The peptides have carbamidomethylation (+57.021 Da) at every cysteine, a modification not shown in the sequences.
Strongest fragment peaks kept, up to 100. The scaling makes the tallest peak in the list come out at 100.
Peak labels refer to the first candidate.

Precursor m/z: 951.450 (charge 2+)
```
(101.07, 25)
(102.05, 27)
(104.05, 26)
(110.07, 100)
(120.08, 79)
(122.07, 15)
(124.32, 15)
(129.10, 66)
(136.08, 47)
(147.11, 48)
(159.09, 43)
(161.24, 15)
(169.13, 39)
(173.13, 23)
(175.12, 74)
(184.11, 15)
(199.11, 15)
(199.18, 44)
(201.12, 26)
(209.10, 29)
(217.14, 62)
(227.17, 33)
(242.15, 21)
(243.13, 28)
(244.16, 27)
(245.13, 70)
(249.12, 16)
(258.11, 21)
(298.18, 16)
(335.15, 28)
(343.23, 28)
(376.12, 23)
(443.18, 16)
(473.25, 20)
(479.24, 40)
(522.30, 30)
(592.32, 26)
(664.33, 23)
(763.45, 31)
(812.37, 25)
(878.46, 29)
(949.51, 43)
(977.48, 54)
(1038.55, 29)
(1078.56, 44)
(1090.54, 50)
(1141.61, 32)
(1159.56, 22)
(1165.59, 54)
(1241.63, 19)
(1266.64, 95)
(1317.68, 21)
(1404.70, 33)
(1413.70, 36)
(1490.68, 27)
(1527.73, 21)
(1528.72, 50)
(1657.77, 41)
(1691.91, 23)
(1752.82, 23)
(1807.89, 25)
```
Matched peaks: 175.12 -> y(1) | 522.30 -> y(4) | 763.45 -> y(6) | 878.46 -> y(7) | 949.51 -> y(8) | 1078.56 -> y(9) | 1165.59 -> y(10) | 1266.64 -> y(11) | 1413.70 -> y(12) | 1528.72 -> y(13) | 1657.77 -> y(14) | 245.13 -> b(2) | 217.14 -> a(2) | 376.12 -> internal MED | 101.07 -> immonium Q | 102.05 -> immonium E | 104.05 -> immonium M | 120.08 -> immonium F | 136.08 -> immonium Y
Match: LMEDFTSEADQIAYLR
Confidence in the match: 99%
Alternatives: n/a
PTMs: none
Molecular formula: C83H128N20O29S
Theoretical neutral mass: 1900.8877 Da
Intensity explained: 42%
Neutral mass: 1900.885 Da

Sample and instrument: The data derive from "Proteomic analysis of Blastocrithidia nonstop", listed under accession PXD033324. Proteomic analysis of the trypanosomatid Blastocrithidia nonstop (strain p57), which uses an unusual genetic code, was carried out to confirm that in-frame stop codons are translated. there are no comparison groups. Recorded for this sample: organism: Blastocrithidia nonstop; strain: p57; material: cells; extract: tryptic peptides (FASP). Enzyme: trypsin. MS instrument: LTQ Orbitrap Elite | fragmentation: HCD.